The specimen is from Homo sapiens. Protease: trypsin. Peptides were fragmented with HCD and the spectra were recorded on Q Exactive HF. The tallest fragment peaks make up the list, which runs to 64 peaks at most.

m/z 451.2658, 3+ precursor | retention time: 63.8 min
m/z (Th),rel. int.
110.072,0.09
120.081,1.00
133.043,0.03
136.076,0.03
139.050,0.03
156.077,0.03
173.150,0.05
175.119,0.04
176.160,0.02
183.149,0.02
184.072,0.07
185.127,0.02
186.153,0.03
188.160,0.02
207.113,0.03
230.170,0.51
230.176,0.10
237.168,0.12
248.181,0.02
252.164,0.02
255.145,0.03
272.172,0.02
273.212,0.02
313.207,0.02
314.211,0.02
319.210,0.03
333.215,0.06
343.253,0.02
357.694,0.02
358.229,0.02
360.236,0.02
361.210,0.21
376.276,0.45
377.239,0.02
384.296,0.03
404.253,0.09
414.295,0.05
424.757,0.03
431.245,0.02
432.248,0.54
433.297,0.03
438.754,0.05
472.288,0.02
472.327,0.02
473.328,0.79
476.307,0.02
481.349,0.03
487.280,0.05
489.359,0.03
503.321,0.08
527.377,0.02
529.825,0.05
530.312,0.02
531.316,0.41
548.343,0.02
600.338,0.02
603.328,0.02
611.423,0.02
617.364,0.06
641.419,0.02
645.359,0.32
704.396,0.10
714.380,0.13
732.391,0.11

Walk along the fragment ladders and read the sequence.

Since the precursor at m/z 451.2658 has charge 3+, its neutral mass is 1350.776 Da.

b ladder (N-terminus first), start = proton (1.007):
b1 361.210: +360.203 = M with the terminal +229.16
b2 432.248: +71.038 = A
b3 531.316: +99.068 = V
b4 645.359: +114.043 = N
b5 732.391: +87.032 = S
The gap from the last b ion to the whole peptide (MH+, less water) is 601.38, which corresponds to an unread stretch

So far the sequence reads (tmt)-MAVNS[gap 601.38], with masses in place of the unread parts.

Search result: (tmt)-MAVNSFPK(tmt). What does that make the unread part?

601.38: FPK(tmt), 601.379 by calculation
Calculated mass 1350.774 Da; observed 1350.776 Da.

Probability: 99%
Fragment annotation: [(376.276, "y1"), (473.328, "y2"), (237.168, "y2(2+)"), (361.210, "b1"), (432.248, "b2"), (531.316, "b3"), (645.359, "b4"), (732.391, "b5"), (714.380, "b5-H2O"), (333.215, "a1"), (404.253, "a2"), (503.321, "a3"), (617.364, "a4"), (704.396, "a5"), (120.081, "immonium F"), (230.170, "tag ion")]